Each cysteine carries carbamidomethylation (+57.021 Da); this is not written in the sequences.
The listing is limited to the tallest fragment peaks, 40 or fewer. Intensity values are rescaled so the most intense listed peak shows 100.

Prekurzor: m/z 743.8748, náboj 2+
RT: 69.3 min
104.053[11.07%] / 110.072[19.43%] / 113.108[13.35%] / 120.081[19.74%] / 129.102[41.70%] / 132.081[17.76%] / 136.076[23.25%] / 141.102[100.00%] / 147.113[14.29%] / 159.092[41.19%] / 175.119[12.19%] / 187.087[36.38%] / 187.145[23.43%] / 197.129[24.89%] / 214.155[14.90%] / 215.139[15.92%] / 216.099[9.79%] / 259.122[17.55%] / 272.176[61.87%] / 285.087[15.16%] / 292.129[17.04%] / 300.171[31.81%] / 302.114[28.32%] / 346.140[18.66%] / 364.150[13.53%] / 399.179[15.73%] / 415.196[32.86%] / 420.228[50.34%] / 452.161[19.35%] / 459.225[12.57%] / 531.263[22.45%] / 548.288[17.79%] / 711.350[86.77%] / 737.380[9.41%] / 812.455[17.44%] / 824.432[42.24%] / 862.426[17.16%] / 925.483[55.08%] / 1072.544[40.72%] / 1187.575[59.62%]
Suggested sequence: LWDFTIYQCIK
Estimated probability: 0.99
Formula: C71H103N15O18S
Precursor error: +1.6 ppm
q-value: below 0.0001
Observed mass: 1485.735 Da
Peak annotations: 120.081 = imm F, 129.102 = y1-H2O, 136.076 = imm Y, 147.113 = y1, 159.092 = imm W, 187.145 = int. TI-CO, 197.129 = int. TI-H2O, 215.139 = int. TI, 272.176 = a2, 292.129 = int. YQ, 300.171 = b2, 302.114 = int. WD, 346.140 = int. DFT-H2O, 364.150 = int. DFT, 415.196 = b3, 420.228 = y3, 452.161 = int. YQC, 531.263 = y4-NH3, 548.288 = y4, 711.350 = y5, 824.432 = y6, 925.483 = y7, 1072.544 = y8, 1187.575 = y9

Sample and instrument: The sample under study is from Schistosoma mansoni. Experimental condition: material: esophageal fragment; time: adult, 45 days after mouse infection. Protease for the digest: trypsin.